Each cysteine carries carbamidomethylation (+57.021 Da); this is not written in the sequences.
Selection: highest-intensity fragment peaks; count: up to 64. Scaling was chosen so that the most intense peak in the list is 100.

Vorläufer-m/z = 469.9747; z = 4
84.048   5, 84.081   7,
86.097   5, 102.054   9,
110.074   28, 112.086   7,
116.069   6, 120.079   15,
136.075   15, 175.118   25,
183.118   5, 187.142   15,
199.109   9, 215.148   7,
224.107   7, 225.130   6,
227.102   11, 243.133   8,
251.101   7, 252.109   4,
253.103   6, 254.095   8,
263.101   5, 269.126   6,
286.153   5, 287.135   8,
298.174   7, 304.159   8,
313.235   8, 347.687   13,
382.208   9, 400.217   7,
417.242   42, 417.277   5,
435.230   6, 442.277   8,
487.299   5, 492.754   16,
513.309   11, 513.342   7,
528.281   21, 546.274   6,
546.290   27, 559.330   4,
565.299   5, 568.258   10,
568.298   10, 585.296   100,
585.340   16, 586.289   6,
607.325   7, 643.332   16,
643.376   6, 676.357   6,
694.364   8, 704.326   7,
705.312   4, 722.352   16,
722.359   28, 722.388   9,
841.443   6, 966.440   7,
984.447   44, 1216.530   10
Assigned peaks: y1 175.118, y2 304.159, y3 417.242, y4 546.290, y5 643.332, b5 585.296, b6 722.359, b8 984.447, b14 3+ 568.258, y2-H2O 286.153, y2-NH3 287.135, y3-NH3 400.217, y4-H2O 528.281, b8-H2O 966.440, b10-H2O 1216.530, a3 313.235, a6 694.364, internal-PE 227.102, internal-IE 243.133, internal-YS 251.101, internal-FD 263.101, L/I immonium 86.097, E immonium 102.054, H immonium 110.074, R-NH3 immonium 112.086, F immonium 120.079, Y immonium 136.075
Suggested sequence: RAIEDHFDYSPELER
Confidence: firm
Modified residues: none | Calculated monoisotopic mass: 1875.8751 Da | Error: -2.9 ppm | Explained intensity: 63% | Backbone bonds with an ion: 8 of 14 | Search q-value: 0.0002 | Protein match: UTP--glucose-1-phosphate uridylyltransferase (gtaB, Q05852) | Residues: 62-76 | Organism: Bacillus subtilis | Neutral mass: 1875.870 Da

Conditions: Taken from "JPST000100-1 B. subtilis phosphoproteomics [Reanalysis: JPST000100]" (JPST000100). Sample origin: Bacillus subtilis. The sample: extract: phosphopeptide enrichment. For digestion, trypsin was used. Instrument: TripleTOF 5600.